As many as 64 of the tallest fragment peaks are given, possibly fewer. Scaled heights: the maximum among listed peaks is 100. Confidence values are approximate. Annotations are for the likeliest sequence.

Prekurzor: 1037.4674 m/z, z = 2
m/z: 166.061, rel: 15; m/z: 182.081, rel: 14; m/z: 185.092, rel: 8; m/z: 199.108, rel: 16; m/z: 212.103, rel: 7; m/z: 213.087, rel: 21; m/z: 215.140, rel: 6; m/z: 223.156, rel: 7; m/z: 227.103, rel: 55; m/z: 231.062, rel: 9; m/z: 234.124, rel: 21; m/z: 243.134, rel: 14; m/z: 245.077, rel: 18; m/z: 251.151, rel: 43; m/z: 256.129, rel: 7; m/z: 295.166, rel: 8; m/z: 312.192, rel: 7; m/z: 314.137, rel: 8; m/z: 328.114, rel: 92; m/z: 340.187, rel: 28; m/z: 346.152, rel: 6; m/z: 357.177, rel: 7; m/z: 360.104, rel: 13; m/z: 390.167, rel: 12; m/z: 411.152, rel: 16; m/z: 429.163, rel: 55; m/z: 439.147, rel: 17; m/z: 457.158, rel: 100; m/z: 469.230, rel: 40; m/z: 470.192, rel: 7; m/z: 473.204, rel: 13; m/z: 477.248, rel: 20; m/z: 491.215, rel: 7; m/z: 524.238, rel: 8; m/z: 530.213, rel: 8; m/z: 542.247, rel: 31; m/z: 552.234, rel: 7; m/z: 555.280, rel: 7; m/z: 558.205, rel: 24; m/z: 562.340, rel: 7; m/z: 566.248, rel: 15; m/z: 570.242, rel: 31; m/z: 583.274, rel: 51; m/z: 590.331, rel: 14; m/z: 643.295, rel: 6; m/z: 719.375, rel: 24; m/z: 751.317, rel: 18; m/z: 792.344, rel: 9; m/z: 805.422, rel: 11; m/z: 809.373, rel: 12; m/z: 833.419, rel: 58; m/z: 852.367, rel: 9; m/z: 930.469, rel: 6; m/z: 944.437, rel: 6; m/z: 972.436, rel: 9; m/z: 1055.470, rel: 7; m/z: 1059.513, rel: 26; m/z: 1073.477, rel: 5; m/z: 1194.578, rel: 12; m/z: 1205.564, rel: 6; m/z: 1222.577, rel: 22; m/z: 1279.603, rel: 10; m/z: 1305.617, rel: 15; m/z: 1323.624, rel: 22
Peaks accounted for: 182.081 y(1) | 223.156 a(2) | 251.151 b(2) | 295.166 y(2) | 314.137 internal-TPD | 328.114 internal-PDD | 340.187 internal-PEI | 357.177 internal-IEN | 360.104 internal-DDE | 390.167 internal-PEY | 429.163 internal-TPDD | 457.158 internal-PDDE | 469.230 internal-PEIE | 470.192 internal-ENPE | 477.248 b(4) | 491.215 internal-PEYT | 562.340 a(5) | 570.242 internal-PDDEL | 583.274 internal-PEIEN | 590.331 b(5) | 719.375 b(6) | 751.317 y(6) | 805.422 a(7) | 833.419 b(7) | 852.367 y(7) | 930.469 b(8) | 1059.513 b(9) | 1194.578 a(10) | 1222.577 b(10) | 1305.617 b(11)-H2O | 1323.624 b(11)
Candidates: {"IHPEIENPEYTPDDELY": "99%"}
Modified residues: none | Elemental formula: C93H132N20O34 | Mass error: -0.6 ppm | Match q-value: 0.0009 | Measured neutral mass: 2072.920 Da

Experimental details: The sample under study is from Caenorhabditis elegans. Conditions of this sample: strain: syp-4::ha(ie29); gfp::cosa-1(meIs8); genotype: HA-tagged SYP-4, GFP-tagged COSA-1; material: meiotic nuclei from germline; time: young adult (48 hours after L1); medium: peptone-enriched nematode growth medium with E. coli OP50; treatment: bait: anti-HA antibody (SYP-4::HA); extract: anti-HA immunoprecipitation, in-gel digestion. Cleavage enzyme: chymotrypsin.